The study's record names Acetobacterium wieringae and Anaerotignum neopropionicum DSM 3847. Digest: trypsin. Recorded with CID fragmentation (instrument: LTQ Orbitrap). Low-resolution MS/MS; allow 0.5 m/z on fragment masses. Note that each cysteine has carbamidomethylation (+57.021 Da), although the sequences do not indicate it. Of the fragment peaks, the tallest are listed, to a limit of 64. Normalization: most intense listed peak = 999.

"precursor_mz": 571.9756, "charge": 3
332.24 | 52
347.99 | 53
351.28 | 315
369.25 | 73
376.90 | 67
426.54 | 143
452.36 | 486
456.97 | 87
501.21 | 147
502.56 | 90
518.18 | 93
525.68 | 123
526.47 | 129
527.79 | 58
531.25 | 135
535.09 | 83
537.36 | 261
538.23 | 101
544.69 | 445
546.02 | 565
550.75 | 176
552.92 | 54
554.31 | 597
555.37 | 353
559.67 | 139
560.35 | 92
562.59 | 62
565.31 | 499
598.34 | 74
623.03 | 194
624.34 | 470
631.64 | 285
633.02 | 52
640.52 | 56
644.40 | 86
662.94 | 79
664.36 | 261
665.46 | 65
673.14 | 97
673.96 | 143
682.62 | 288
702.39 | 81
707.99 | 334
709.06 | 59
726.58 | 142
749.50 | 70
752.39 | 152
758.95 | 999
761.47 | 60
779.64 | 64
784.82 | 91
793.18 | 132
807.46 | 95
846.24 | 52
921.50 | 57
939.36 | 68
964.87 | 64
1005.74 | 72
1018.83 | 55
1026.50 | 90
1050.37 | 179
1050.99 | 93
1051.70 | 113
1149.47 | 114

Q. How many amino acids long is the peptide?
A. 16 residues in total.

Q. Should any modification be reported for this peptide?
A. Yes, list oxidation on M15.

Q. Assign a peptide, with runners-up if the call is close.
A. VVTPNLPEAEVITGM(ox)K (confidence 99%)

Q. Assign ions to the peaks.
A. 351.28 y3 | 565.31 y5 | 664.36 y6 | 793.18 y7 | 546.02 y10++ | 707.99 y13++ | 624.34 b6 | 921.50 b9 | 1050.37 b10 | 525.68 b10++ | 1149.47 b11 | 682.62 b13++ | 784.82 b15++ | 749.50 y14-H2O++ | 623.03 b12-H2O++ | 369.25 a4 | 452.36 y4 or b9-H2O++ | 665.46 y6 isotope